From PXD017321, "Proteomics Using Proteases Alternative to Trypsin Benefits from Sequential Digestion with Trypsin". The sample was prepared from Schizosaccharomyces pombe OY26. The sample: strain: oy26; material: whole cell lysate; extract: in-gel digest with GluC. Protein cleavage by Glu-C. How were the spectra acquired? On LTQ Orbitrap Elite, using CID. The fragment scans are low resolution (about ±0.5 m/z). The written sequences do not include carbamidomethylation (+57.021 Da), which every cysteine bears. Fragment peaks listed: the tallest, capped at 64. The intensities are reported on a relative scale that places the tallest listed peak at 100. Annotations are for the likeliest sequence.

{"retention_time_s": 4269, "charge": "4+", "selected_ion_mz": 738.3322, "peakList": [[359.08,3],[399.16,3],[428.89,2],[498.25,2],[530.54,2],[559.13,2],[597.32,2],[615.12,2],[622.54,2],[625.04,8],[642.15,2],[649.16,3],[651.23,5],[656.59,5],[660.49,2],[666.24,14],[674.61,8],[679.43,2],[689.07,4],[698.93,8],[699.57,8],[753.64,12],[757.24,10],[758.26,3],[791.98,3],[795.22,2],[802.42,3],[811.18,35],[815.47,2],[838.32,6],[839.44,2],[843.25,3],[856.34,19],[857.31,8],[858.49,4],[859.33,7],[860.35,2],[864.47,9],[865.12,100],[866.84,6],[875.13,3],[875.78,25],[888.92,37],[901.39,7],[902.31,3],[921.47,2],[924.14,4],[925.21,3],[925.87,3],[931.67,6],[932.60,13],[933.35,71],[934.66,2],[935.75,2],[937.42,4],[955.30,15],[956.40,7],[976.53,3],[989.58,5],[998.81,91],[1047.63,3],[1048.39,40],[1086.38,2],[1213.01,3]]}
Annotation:
b_4+	359.08
y_10++	625.04
y_17+++ or b_13++	666.24
y_11++	674.61
y_13++	753.64
b_8+	757.24
b_8+ 13C	758.26
y_14++	811.18
b_9-H2O+	838.32
b_9-H2O+ 13C	839.44
b_9+	856.34
b_9+ 13C	857.31
y_23+++	865.12
y_15++	875.78
y_16++	933.35
b_10-H2O+	937.42
b_10+	955.30
b_10+ 13C	956.40
y_17++	998.81
y_18++	1048.39
Leading candidate: TGEAPADDVVMDEDASVSQVQRHHVEE
Estimated confidence: 99%
Other candidates: nothing close
Error: -1.7 ppm
Share of listed intensity explained: 71%
Bond coverage: 10 of 26
Protein match: Cell division cycle protein 48 (cdc48, Q9P3A7)
Precursor neutral mass: 2949.300 Da
Order taken from the database: T1-A4, P5-D8, A15-S16, S18-E27